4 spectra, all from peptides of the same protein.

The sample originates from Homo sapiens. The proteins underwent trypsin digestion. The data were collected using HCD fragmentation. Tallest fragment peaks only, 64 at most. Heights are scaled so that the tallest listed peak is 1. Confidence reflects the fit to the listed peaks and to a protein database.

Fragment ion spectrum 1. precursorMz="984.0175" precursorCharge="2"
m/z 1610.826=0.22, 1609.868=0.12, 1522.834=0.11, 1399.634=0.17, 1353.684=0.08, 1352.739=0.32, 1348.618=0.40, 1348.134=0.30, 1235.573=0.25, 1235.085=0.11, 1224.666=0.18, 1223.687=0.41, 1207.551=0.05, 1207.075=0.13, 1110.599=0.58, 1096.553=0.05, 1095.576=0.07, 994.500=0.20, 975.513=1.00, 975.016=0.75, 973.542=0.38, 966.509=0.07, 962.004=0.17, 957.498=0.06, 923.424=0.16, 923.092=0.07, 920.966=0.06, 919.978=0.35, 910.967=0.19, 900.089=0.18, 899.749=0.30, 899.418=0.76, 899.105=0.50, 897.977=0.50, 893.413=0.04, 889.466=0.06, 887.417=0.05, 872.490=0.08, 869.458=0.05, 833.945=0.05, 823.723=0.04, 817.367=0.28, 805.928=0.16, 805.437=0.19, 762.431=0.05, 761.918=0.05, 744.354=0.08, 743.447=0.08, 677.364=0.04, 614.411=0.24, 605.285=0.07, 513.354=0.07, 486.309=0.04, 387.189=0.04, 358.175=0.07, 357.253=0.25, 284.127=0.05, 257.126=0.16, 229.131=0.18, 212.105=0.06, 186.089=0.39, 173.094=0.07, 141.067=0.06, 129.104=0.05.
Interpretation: TAGQSGLELHTEETRPLK (prob. 99%)
Peak assignments: 129.10 [y1-H2O+], 173.09 [b2+], 186.09 [internal GQ], 212.11 [b3-H2O+], 257.13 [internal AGQ], 357.25 [y3+], 358.18 [b4+], 387.19 [internal SGLE], 513.35 [y4+], 743.45 [y6+], 744.35 [b8+], 761.92 [y13++], 805.44 [y14++], 869.46 [y15++], 872.49 [y7+], 889.47 [y16-NH3++], 897.98 [y16++], 910.97 [b17++], 966.51 [a10+], 973.54 [y8+], 975.02 [p-H2O++], 975.51 [p-NH3++], 994.50 [b10+], 1110.60 [y9+], 1223.69 [y10+], 1352.74 [y11+], 1522.83 [y13+], 1609.87 [y14+]

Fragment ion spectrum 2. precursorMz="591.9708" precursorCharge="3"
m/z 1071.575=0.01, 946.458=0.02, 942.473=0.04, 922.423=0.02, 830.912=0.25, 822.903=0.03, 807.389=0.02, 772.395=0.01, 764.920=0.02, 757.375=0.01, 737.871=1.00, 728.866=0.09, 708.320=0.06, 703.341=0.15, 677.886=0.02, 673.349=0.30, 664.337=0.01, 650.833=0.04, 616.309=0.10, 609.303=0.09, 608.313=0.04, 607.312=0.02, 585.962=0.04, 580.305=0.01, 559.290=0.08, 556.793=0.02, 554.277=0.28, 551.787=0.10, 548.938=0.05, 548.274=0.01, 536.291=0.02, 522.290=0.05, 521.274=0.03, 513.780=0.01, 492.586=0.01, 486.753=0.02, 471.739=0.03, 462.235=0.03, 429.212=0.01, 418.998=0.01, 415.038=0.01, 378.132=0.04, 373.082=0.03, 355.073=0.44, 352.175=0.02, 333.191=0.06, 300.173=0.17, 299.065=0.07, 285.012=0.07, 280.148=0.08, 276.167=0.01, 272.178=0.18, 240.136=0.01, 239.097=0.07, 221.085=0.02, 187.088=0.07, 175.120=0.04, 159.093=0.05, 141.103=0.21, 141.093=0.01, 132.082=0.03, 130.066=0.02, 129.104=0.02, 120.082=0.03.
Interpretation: LWEKDRGSVSGPEASR (prob. 99%)
Peak assignments: 159.09 [W immonium], 175.12 [y1+], 272.18 [a2+], 280.15 [y5++], 300.17 [b2+], 333.19 [y3+], 352.18 [y7++], 429.21 [b3+], 462.24 [y4+], 486.75 [b8++], 536.29 [b9++], 551.79 [y11++], 554.28 [y15+++], 559.29 [y5+], 608.31 [b11++], 609.30 [y12++], 616.31 [y6+], 673.35 [y13++], 703.34 [y7+], 728.87 [y14-H2O++], 737.87 [y14++], 830.91 [y15++], 946.46 [y10+], 1071.58 [b9+]

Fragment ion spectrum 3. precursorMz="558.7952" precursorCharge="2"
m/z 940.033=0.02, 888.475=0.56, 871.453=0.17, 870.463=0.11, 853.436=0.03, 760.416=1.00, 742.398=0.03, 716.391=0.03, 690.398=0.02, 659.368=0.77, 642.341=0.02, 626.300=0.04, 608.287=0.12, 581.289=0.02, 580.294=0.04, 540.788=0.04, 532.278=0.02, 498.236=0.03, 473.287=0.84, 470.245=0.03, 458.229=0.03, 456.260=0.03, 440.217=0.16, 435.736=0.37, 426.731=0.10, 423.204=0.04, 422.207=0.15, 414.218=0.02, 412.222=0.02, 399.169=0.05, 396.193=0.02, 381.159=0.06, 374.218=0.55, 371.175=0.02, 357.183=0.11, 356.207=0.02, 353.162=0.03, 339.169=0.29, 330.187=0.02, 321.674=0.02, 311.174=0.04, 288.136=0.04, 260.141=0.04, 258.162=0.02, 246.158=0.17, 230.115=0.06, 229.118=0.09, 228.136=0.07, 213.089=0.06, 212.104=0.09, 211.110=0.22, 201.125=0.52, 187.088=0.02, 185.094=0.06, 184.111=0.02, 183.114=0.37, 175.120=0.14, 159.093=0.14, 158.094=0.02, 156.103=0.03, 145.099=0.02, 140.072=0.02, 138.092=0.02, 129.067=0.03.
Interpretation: EVQTWVQAR (prob. 99%)
Peak assignments: 158.09 [y1-NH3+], 159.09 [W immonium], 175.12 [y1+], 201.13 [a2+], 211.11 [b2-H2O+], 212.10 [internal QT-H2O], 228.14 [internal VQ], 229.12 [b2+], 230.12 [internal QT], 246.16 [y2+], 260.14 [internal TW-CO], 288.14 [internal TW], 321.67 [y5-NH3++], 330.19 [y5++], 339.17 [b3-H2O+], 356.21 [y3-H2O+], 357.18 [b3+], 374.22 [y3+], 414.22 [internal WVQ], 435.74 [y7-H2O++], 440.22 [b4-H2O+], 456.26 [y4-NH3+], 458.23 [b4+], 473.29 [y4+], 626.30 [b5-H2O+], 642.34 [y5-NH3+], 659.37 [y5+], 760.42 [y6+], 853.44 [b7-H2O+], 870.46 [y7-H2O+], 871.45 [y7-NH3+], 888.48 [y7+]

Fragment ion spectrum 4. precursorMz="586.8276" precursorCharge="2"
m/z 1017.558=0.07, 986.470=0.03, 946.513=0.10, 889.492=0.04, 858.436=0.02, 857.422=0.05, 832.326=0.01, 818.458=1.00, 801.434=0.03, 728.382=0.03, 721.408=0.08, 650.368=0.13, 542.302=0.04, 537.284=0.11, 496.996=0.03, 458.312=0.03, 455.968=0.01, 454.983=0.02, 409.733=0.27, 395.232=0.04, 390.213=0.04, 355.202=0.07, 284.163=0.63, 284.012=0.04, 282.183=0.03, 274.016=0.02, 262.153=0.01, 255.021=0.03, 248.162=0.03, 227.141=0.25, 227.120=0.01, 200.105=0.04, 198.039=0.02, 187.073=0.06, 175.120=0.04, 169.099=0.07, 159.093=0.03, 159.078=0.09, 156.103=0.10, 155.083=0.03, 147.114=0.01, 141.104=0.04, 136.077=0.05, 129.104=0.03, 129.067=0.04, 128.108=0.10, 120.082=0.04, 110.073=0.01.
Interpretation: [Acetyl]-IAGAPALFQSR (prob. 99%)
Peak assignments: 120.08 [F immonium], 128.11 [a1+], 129.07 [internal AG], 141.10 [internal AP-CO], 156.10 [b1+], 169.10 [internal AP], 175.12 [y1+], 200.11 [internal AGA], 227.14 [b2+], 262.15 [y2+], 282.18 [internal PAL], 284.16 [b3+], 355.20 [b4+], 390.21 [y3+], 409.73 [y7++], 537.28 [y4+], 650.37 [y5+], 721.41 [y6+], 801.43 [y7-NH3+], 818.46 [y7+], 889.49 [y8+], 946.51 [y9+], 1017.56 [y10+]

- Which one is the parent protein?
  Zinc finger and SCAN domain-containing protein 20 (ZSCAN20, P17040).

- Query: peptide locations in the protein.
  LWEKDRGSVSGPEASR (36-51), EVQTWVQAR (106-114), TAGQSGLELHTEETRPLK (135-152), IAGAPALFQSR (470-480).

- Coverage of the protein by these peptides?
  The protein has 1043 residues and they cover 54 of them (5%).